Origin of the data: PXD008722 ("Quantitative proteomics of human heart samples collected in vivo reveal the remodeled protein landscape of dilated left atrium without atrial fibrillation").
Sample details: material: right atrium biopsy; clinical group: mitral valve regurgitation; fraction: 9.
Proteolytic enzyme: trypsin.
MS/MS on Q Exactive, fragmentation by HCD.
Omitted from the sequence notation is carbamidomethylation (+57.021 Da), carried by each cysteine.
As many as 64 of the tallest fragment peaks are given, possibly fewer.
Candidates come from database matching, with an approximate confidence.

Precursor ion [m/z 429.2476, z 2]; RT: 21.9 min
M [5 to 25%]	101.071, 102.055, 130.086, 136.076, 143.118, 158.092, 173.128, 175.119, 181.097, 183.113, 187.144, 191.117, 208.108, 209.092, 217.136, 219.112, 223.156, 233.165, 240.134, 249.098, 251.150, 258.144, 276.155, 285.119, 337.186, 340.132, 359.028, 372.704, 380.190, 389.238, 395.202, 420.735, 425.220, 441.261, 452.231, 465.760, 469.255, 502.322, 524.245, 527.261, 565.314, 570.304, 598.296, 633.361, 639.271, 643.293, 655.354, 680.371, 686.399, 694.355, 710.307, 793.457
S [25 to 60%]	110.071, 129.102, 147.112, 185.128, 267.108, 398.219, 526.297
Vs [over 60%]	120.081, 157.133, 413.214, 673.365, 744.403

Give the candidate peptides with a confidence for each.
LAFLHEK (0.99)

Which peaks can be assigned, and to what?
102.055 -> E immonium | 110.071 -> H immonium | 120.081 -> F immonium | 129.102 -> y1-H2O | 130.086 -> y1-NH3 | 147.112 -> y1 | 157.133 -> a2 | 185.128 -> b2 | 191.117 -> internal-AF-CO | 219.112 -> internal-AF | 223.156 -> internal-LH-CO | 249.098 -> internal-HE-H2O | 251.150 -> internal-LH | 258.144 -> y2-H2O | 267.108 -> internal-HE | 276.155 -> y2 | 337.186 -> y5++ | 372.704 -> y6++ | 380.190 -> internal-LHE | 395.202 -> y3-H2O | 398.219 -> internal-FLH | 413.214 -> y3 | 420.735 -> precursor-NH3++ | 469.255 -> internal-AFLH | 526.297 -> y4 | 527.261 -> internal-FLHE | 655.354 -> y5-H2O | 673.365 -> y5 | 744.403 -> y6

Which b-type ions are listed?
b2.

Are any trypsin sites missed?
The peptide contains none.

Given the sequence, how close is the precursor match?
The mass error is 0.0 ppm, as the calculated m/z is 429.2476.

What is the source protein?
FAST kinase domain-containing protein 5, mitochondrial (FASTKD5, Q7L8L6), residues 752 to 758.